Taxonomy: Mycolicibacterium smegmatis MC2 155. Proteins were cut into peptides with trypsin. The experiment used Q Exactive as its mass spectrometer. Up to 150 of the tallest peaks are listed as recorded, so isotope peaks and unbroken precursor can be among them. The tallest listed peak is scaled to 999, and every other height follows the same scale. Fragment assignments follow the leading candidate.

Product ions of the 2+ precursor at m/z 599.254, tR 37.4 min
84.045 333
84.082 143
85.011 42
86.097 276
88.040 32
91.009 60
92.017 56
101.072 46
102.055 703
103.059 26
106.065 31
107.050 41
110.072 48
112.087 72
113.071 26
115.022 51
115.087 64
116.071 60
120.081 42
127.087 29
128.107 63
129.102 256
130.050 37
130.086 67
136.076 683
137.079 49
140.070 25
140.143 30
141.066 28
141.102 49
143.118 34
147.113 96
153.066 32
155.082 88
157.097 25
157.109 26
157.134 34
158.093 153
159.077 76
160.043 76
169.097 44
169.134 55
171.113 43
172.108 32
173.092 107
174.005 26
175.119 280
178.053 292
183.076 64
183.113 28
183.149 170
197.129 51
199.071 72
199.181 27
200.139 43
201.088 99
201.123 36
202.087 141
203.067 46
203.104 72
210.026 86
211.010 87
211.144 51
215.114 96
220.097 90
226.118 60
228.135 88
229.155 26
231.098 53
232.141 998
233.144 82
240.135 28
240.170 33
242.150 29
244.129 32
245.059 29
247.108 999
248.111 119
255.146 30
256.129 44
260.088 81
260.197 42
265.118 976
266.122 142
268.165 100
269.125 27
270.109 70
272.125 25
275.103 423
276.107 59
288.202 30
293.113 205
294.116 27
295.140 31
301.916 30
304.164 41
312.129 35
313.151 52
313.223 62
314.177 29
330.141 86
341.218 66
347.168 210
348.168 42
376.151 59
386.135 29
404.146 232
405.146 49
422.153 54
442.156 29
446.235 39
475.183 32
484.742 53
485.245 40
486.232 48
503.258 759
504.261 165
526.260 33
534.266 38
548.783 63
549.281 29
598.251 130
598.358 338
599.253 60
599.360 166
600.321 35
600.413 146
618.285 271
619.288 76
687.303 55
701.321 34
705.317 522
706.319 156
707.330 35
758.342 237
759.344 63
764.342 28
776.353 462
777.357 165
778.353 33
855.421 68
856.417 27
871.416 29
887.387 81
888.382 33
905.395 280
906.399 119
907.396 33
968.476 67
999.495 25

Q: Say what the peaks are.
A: y2+ = 232.141, a2+ = 265.118, y5+ = 503.258, a1+ = 102.055, immonium Y = 136.076, y7+ = 705.317, y8+ = 776.353, b2-H2O+ = 275.103, immonium E-H2O = 84.045, y9+ = 905.395, y1+ = 175.119, y6+ = 618.285, int. GV-CO = 129.102, y8-H2O+ = 758.342, b3-H2O+ = 404.146, y3+ = 347.168, b2+ = 293.113, y5+ iso1 = 504.261, y8+ iso1 = 777.357, y7+ iso1 = 706.319, y1-NH3+ = 158.093, a2+ iso1 = 266.122, y9+ iso1 = 906.399, int. EA-CO = 173.092, int. EA = 201.088, y2-NH3+ = 215.114, y3-NH3+ = 330.141, y2+ iso1 = 233.144, int. SDG = 260.088, y9-H2O+ = 887.387, int. AS = 159.077, y6+ iso1 = 619.288, immonium R-NH3 = 112.087, int. EA-H2O = 183.076, y8-H2O+ iso1 = 759.344, precursor++ = 599.253, b2-H2O+ iso1 = 276.107, y7-H2O+ = 687.303, b3+ = 422.153, immonium Y iso1 = 137.079, b3-H2O+ iso1 = 405.146, y5-NH3+ = 486.232, int. SD = 203.067, y3+ iso1 = 348.168, y4+ = 446.235, y8+ iso2 = 778.353, y9+ iso2 = 907.396, b4-H2O+ = 475.183, immonium D = 88.040, int. AS-H2O = 141.066, b2+ iso1 = 294.116, y1-H2O+ = 157.109, a1+ iso1 = 103.059, int. GV = 157.097, int. DGV = 272.125

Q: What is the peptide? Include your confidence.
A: {"EYEASDGVDGR": "99%"}